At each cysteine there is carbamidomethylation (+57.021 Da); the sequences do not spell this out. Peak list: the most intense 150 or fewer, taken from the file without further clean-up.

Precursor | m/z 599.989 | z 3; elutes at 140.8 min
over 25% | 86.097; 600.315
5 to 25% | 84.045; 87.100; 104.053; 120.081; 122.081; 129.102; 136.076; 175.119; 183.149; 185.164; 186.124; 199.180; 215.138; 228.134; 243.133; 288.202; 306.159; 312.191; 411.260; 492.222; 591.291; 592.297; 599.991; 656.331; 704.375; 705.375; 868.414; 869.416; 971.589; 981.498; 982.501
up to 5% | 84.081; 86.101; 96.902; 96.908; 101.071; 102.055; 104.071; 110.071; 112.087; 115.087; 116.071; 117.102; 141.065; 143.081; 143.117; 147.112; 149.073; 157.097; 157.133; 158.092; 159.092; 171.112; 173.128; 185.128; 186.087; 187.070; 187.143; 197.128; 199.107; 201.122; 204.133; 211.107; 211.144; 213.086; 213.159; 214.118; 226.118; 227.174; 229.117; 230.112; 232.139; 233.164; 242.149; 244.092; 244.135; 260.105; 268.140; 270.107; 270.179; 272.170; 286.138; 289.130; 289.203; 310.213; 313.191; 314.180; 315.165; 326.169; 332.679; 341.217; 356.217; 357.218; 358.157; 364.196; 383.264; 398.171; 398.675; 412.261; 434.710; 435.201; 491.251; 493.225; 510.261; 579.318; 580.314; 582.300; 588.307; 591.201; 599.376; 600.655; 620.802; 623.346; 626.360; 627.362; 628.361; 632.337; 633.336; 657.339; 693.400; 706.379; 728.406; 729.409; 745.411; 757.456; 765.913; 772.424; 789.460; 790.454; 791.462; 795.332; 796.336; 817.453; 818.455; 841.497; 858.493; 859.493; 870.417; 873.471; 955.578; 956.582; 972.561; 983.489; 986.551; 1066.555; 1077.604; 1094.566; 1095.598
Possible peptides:
- AALREDPDIILVGEMR (0.99)
Elemental formula: C77H132N22O25S | Theoretical neutral mass: 1796.9455 Da | Matched intensity: 56% | Bonds covered: 10 of 15 | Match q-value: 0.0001 | Precursor neutral mass: 1796.945 Da
Ion assignments:
| m/z | ion |
|---|---|
| 84.045 | imm. E-H2O |
| 86.097 | imm. L/I |
| 87.100 | imm. L/I isotope |
| 102.055 | imm. E |
| 104.053 | imm. M |
| 112.087 | imm. R-NH3 |
| 115.087 | a2 |
| 129.102 | VG-CO internal |
| 143.081 | b2 |
| 157.097 | VG internal |
| 157.133 | AL-CO internal |
| 158.092 | y1-NH3 |
| 175.119 | y1 |
| 185.128 | AL internal |
| 185.164 | LV-CO internal |
| 187.070 | GE internal |
| 199.180 | II-CO internal |
| 201.122 | DI-CO internal |
| 213.086 | DP internal |
| 213.159 | LV internal |
| 227.174 | II internal |
| 229.117 | DI internal |
| 270.179 | LVG internal |
| 286.138 | VGE internal |
| 289.130 | y2-NH3 |
| 306.159 | y2 |
| 326.169 | PDI internal |
| 383.264 | ILVG internal |
| 434.710 | b8²⁺ |
| 435.201 | y3 |
| 491.251 | b9²⁺ |
| 492.222 | y4 |
| 493.225 | y4 isotope |
| 591.291 | y5 |
| 592.297 | y5 isotope |
| 599.991 | precursor³⁺ |
| 656.331 | b6 |
| 657.339 | b6 isotope |
| 704.375 | y6 |
| 705.375 | y6 isotope |
| 706.379 | y6 2nd isotope |
| 817.453 | y7 |
| 818.455 | y7 isotope |
| 868.414 | b8 |
| 869.416 | b8 isotope |
| 870.417 | b8 2nd isotope |
| 981.498 | b9 |
| 982.501 | b9 isotope |

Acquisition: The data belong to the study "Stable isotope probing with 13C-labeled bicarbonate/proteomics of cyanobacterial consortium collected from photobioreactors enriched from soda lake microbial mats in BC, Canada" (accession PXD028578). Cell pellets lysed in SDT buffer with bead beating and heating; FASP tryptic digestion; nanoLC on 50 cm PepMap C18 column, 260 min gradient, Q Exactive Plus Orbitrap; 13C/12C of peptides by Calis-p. Recorded for this sample: organism: cyanobacterial consortium (Candidatus Phormidium alkaliphilum with heterotrophic bacteria); material: cell pellet; treatment: 13C-bicarbonate (2% 13C); setting: stirred photobioreactor, 16:8 h light:dark. Protease for the digest: trypsin. Fragmentation = HCD.